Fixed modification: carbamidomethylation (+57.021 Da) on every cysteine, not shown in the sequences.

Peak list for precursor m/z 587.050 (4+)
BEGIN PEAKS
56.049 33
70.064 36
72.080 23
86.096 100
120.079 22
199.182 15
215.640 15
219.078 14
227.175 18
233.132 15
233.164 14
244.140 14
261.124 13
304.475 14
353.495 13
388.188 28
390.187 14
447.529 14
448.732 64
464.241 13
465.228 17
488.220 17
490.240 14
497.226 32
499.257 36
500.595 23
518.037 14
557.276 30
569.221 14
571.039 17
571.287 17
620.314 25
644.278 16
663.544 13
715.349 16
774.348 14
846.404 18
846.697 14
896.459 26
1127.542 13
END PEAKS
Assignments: 557.28 -> y(5), 896.46 -> y(8), 448.73 -> y(8)^2, 499.26 -> y(9)^2, 620.31 -> y(11)^2, 500.60 -> y(13)^3, 388.19 -> b(8)^2, 846.40 -> b(9), 497.23 -> b(10)^2, 244.14 -> y(2)-18, 644.28 -> b(7)-18, 488.22 -> b(10)-18^2, 199.18 -> int(II-28), 219.08 -> int(AM[Oxidation]), 227.18 -> int(II), 233.13 -> int(M[Oxidation]I-28), 261.12 -> int(M[Oxidation]I), 70.06 -> imm. P, 86.10 -> imm. L/I
Best candidate: GGPHTPDLAM[Oxidation]IIETPEIHASSR [90%]
Bonds covered: 7 of 21
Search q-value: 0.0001
Protein: Nucleotide pyrophosphatase (HFX_1590, I3R4Y6)
Location: 381-402
Taxon: Haloferax mediterranei
Precursor neutral mass: 2344.171 Da
Order not shown by the fragments: G1-L8, I12-E13, P15-I17, H18-R22

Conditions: Organism(s): Haloferax mediterranei ATCC 33500. Experimental condition: strain: R-4 (ATCC 33500); material: membrane fraction (detergent micelles); genotype: wild type; treatment: anaerobic with 50 mM nitrate (denitrifying); time: 6 days anaerobic incubation; medium: 20% salt water with 0.5% yeast extract; extract: Triton X-100 solubilised membrane proteins; method: reversed-phase peptide LC, positive ESI QTOF, Auto MS/MS. The proteins were cleaved with trypsin. Frag. method: CID.